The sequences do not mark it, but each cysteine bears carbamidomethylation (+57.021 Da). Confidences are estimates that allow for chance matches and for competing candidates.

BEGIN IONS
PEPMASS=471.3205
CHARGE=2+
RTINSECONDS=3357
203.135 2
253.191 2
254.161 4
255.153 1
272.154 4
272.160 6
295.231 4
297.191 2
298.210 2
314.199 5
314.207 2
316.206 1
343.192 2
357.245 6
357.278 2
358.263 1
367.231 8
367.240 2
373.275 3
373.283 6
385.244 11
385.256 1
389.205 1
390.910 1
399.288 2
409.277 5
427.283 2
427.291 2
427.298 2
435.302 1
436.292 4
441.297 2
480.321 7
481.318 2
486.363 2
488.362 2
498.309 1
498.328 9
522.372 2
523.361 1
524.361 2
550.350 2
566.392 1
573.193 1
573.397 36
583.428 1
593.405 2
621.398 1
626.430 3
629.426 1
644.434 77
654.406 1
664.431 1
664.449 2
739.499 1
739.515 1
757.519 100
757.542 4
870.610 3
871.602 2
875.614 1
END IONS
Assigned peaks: 373.283 (y3 +LLK), 486.363 (y4 +I), 573.397 (y5 +S), 644.434 (y6 +A), 757.519 (y7 +L), 870.610 (y8 +L), 298.210 (b3 +ALL), 626.430 (y6-H2O), 314.207 (y6-NH3++), 739.515 (y7-H2O), 427.291 (y8-NH3++), 664.431 (b7-H2O), 272.160 (int LAS), 385.244 (int LLAS)
Candidate: ALLASILLK (0.99)
Calculated mass: 940.6321 Da | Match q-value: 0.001 | Protein match: Aspartate carbamoyltransferase (pyrB, A0ABY6HQW9)

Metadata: The material is from Candidatus Lokiarchaeum ossiferum. Conditions of this sample: material: formaldehyde-crosslinked cell lysate; treatment: anti-Lokiactin antibody pull-down; extract: immunoprecipitation, on-bead digest. Enzymatic digestion was performed using trypsin. Instrument | timsTOF HT.